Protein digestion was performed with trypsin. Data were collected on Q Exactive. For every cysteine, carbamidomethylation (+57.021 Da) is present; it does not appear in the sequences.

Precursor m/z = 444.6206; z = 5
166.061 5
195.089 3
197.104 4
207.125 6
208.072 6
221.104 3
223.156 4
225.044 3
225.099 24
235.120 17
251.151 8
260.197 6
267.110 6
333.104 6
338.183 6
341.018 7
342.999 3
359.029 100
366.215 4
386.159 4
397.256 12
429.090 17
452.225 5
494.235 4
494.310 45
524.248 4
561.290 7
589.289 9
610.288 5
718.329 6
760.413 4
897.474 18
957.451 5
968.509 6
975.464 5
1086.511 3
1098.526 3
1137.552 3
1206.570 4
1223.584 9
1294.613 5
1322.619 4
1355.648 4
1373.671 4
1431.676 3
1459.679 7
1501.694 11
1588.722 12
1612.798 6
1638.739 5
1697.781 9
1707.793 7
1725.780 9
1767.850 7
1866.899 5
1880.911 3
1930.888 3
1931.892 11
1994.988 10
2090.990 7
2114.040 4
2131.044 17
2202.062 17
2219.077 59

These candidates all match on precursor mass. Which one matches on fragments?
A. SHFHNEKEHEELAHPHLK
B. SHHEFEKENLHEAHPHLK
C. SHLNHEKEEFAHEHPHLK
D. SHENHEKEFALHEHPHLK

Choice C, SHLNHEKEEFAHEHPHLK.

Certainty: very high, 99%
Peak assignments:
| m/z | ion |
|---|---|
| 260.197 | y2+ +LK |
| 397.256 | y3+ +H |
| 494.310 | y4+ +P |
| 760.413 | y6+ +EH |
| 897.474 | y7+ +H |
| 968.509 | y8+ +A |
| 1373.671 | y11+ +EEF |
| 1767.850 | y14+ +HEK |
| 1994.988 | y16+ +LN |
| 225.099 | b2+ +SH |
| 338.183 | b3+ +L |
| 452.225 | b4+ +N |
| 589.289 | b5+ +H |
| 718.329 | b6+ +E |
| 975.464 | b8+ +KE |
| 1322.619 | b11+ +EFA |
| 1459.679 | b12+ +H |
| 1588.722 | b13+ +E |
| 1725.780 | b14+ +H |
| 1355.648 | y11-H2O+ |
| 1612.798 | y13-H2O+ |
| 2114.040 | y17-H2O+ |
| 957.451 | b8-H2O+ |
| 1086.511 | b9-H2O+ |
| 197.104 | a2+ |
| 561.290 | a5+ |
| 1431.676 | a12+ |
| 1697.781 | a14+ |
| 2219.077 | precursor+ |
| 494.235 | int LNHE |
| 524.248 | int HEKE |